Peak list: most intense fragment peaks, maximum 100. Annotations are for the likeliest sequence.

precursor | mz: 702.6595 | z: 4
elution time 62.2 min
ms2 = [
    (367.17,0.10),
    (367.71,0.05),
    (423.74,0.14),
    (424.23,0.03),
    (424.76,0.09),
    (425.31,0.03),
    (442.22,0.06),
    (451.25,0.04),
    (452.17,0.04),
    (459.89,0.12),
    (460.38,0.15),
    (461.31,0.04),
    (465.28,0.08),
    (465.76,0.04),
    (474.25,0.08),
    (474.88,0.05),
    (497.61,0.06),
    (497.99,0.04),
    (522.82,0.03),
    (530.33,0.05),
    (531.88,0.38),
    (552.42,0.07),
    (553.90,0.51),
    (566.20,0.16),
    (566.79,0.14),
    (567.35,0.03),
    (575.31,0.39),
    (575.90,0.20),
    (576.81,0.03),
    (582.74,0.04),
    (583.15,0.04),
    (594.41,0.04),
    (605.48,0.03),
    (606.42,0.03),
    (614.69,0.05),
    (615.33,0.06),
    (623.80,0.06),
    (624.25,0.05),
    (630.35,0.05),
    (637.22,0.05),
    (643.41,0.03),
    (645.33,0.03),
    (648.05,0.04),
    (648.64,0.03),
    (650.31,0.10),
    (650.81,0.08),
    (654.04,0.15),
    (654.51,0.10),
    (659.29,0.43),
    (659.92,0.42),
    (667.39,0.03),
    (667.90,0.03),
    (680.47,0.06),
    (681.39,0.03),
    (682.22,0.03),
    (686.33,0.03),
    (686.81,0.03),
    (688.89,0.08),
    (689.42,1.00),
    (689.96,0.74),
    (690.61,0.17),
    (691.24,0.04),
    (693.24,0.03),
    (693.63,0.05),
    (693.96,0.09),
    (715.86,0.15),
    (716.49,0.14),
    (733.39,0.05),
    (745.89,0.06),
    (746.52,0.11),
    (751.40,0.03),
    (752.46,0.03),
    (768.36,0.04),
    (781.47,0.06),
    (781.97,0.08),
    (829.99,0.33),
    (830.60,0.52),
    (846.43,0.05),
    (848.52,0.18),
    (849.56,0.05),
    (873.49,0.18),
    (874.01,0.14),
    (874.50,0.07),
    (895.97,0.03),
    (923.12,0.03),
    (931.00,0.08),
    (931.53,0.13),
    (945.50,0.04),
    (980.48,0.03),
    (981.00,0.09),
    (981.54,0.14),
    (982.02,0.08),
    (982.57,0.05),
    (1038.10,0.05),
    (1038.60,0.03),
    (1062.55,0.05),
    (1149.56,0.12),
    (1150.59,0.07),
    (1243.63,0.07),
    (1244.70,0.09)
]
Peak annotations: 451.25 is y1; 552.42 is y2; 680.47 is y3; 751.40 is y4; 848.52 is y5; 689.42 is y7++; 829.99 is y10++; 553.90 is y10+++; 873.49 is y11++; 931.53 is y12++; 981.54 is y13++; 442.22 is b1; 605.48 is b2; 367.17 is b3++; 846.43 is b4; 423.74 is b4++; 474.25 is b5++; 1062.55 is b6; 531.88 is b6++; 1149.56 is b7; 575.31 is b7++; 659.29 is b9++; 715.86 is b10++; 981.00 is b12++; 650.31 is b9-H2O++; 681.39 is y3 iso1; 849.56 is y5 iso1; 1150.59 is b7 iso1
Best candidate: [+304.2071]-HYQLTDSPALPK[+304.2071]PAQTK[+304.2071]
Chance of being right: 99%
Other possibilities: none in contention
Chemical formula: C109[13C]21H210N26[15N]6O35 | Monoisotopic mass: 2806.6163 Da | Precursor error: -2.6 ppm | Cleavages seen: 14 of 16 | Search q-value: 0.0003 | Source protein: Putative monooxygenase (KY5_6098, A0A291QHX8) | Protein's organism: Streptomyces formicae | Stretches of unproven order: P8-A9, P11-K12

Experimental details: In terms of species, the sample is from Streptomyces formicae. Sample details: material: whole-cell biomass; medium: SFM agar; time: 5 days growth. The digestion used trypsin. Spectra were acquired by CID fragmentation; the instrument was Orbitrap Eclipse. Expect fragment mass errors of up to 0.5 m/z.